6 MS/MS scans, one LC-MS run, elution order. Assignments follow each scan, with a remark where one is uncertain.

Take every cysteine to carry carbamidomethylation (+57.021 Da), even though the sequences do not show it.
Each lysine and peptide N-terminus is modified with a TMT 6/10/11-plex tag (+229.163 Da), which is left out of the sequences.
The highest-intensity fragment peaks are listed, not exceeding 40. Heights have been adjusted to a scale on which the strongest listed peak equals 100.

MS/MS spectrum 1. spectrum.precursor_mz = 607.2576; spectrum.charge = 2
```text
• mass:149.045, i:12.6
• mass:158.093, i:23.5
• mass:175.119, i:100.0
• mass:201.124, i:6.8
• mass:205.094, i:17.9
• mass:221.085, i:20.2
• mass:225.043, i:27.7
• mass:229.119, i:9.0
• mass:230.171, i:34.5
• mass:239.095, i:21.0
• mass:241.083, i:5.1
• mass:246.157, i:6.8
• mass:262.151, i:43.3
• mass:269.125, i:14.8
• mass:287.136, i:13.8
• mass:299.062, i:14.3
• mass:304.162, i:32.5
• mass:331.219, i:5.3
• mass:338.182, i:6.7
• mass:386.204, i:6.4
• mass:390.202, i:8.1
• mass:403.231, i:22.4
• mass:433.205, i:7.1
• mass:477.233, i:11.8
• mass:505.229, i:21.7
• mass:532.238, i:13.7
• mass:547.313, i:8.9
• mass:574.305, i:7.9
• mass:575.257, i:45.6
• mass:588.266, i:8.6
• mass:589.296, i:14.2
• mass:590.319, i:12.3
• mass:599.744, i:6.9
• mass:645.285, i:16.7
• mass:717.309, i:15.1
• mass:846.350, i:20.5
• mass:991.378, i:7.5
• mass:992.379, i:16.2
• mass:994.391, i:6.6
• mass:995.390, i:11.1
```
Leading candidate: CDM(+15.99)EEER
Match probability: 0.75
Lower-ranked matches: something else (confidence 0.25)
Peak annotations:
175.12 y1
575.26 p-CH4SO^2+
230.17 intact tag
304.16 y2
158.09 y1-NH3
505.23 b2
846.35 b5-CH4SO
645.29 y5-CH4SO
717.31 b4-CH4SO
287.14 y2-NH3
477.23 a2
588.27 b3-CH4SO
390.20 b1
433.21 y3

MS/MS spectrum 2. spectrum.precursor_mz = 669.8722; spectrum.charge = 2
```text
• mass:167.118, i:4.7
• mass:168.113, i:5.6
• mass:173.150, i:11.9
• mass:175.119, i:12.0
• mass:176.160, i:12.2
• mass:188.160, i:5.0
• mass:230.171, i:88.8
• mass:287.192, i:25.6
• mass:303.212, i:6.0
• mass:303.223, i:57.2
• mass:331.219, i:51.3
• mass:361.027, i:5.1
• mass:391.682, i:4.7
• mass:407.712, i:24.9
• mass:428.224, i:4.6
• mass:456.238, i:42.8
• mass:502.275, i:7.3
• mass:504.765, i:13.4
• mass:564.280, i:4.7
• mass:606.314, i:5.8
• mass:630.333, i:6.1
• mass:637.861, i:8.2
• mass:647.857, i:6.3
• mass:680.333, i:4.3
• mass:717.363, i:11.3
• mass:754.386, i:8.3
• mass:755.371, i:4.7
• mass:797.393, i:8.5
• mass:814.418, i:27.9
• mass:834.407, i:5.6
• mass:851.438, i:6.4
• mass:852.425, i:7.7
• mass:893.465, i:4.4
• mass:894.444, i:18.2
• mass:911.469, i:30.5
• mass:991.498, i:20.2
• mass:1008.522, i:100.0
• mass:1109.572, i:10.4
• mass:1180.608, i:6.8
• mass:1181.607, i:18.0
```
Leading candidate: TM(+15.99)LCTRRR
Match probability: 0.25
Lower-ranked matches: something else (confidence 0.75)
Peak annotations:
1008.52 b6
230.17 intact tag
303.22 a1
331.22 b1
991.50 b6-NH3
504.77 b6^2+
175.12 y1
852.43 b5
834.41 b5-H2O

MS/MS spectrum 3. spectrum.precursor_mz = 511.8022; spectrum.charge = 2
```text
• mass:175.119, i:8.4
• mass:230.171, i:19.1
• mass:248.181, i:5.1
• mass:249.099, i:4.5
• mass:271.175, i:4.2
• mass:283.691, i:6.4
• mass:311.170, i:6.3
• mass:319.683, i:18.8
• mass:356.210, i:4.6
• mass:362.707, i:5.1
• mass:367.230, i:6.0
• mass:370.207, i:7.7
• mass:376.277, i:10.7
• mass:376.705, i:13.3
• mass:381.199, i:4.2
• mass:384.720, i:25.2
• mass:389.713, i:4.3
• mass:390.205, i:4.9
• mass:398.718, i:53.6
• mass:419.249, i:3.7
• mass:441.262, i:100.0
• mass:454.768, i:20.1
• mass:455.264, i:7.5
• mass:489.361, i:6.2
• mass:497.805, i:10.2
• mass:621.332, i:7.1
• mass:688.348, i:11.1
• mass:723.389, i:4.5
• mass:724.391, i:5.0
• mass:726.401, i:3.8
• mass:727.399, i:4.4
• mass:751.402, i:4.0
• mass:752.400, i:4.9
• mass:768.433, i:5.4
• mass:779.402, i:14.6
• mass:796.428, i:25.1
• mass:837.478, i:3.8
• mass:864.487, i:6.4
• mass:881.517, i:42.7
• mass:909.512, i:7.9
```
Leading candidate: unknown

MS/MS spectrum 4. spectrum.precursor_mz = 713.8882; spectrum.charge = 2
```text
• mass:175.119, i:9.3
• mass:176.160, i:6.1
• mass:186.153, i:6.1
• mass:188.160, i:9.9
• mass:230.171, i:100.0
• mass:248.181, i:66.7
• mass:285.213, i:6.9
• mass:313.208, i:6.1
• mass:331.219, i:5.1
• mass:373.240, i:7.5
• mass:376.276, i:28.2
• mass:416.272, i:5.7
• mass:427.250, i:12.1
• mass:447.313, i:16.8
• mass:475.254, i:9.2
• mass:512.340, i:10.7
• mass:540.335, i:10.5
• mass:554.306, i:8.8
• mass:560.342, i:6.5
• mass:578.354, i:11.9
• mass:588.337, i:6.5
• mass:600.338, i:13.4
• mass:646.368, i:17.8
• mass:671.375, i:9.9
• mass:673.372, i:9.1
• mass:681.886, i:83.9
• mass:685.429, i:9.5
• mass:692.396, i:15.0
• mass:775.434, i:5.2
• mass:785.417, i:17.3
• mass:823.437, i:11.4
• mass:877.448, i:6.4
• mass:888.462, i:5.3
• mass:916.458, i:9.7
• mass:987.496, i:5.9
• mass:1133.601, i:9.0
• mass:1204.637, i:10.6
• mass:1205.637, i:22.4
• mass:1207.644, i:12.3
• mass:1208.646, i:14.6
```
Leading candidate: MNLM(+15.99)NMAK
Match probability: 0.85
Lower-ranked matches: something else (confidence 0.15)
Peak annotations:
230.17 intact tag
681.89 p-CH4SO^2+
376.28 y1
785.42 b5-CH4SO
447.31 y2
692.40 y4
578.35 y3
671.38 b4-CH4SO
916.46 b6-CH4SO
475.25 b2
560.34 a3
588.34 b3
987.50 b7-CH4SO
775.43 y5-CH4SO

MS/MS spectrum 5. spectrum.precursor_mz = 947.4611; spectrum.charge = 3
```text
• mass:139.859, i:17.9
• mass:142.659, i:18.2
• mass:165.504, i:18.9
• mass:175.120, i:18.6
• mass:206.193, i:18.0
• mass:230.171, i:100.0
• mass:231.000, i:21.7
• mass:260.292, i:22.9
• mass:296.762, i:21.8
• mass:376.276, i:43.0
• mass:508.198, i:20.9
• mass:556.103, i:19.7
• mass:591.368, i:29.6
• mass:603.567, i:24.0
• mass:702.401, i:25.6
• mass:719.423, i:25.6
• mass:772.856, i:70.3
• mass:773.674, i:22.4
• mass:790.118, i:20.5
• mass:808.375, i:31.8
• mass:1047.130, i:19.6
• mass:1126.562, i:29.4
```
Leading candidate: AGEEDRGQLEDDAVYEDQSQK
Match probability: 0.90
Lower-ranked matches: nothing close
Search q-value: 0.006
Peak annotations:
230.17 intact tag
772.86 b12^2+
376.28 y1
808.38 b13^2+
591.37 y3
1126.56 y7
702.40 y4-NH3
719.42 y4

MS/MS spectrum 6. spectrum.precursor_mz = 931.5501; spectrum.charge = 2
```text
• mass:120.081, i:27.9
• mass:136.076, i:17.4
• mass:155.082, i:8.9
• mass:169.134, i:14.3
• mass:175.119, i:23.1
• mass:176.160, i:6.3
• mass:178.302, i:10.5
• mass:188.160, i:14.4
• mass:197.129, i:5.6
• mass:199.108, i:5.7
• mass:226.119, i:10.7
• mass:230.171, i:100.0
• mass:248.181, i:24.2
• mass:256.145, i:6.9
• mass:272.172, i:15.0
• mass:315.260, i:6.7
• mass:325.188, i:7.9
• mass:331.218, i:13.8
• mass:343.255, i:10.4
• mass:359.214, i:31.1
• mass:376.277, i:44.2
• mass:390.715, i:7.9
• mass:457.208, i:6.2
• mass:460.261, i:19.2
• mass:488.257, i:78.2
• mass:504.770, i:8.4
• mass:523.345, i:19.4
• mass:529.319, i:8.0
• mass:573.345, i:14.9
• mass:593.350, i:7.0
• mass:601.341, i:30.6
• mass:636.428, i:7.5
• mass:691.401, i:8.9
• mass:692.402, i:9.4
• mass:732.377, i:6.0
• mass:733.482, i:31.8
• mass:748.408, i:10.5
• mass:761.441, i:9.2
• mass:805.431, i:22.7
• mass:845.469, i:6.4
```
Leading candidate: EEIFGPVQPLFK
Match probability: 0.95
Lower-ranked matches: nothing close
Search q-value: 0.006
Peak annotations:
230.17 intact tag
488.26 b2
376.28 y1
733.48 y4
359.21 b1
601.34 b3
120.08 F immonium
805.43 b5
523.35 y2
460.26 a2
573.35 a3
169.13 internal-PV-CO
331.22 a1
226.12 internal-QP
748.41 b4
155.08 internal-GP
325.19 internal-PVQ
636.43 y3
197.13 internal-PV

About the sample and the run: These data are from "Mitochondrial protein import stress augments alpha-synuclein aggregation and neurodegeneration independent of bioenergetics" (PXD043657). The sample was prepared from Mus musculus. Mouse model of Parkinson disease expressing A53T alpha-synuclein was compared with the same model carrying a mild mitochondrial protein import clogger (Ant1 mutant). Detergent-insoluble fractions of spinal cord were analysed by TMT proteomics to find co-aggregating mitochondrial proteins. Experimental condition: material: spinal cord, Triton X-100 insoluble fraction; extract: 0.5% Triton X-100 insoluble fraction. Protease for the digest: trypsin. Spectra from Orbitrap Fusion Lumos.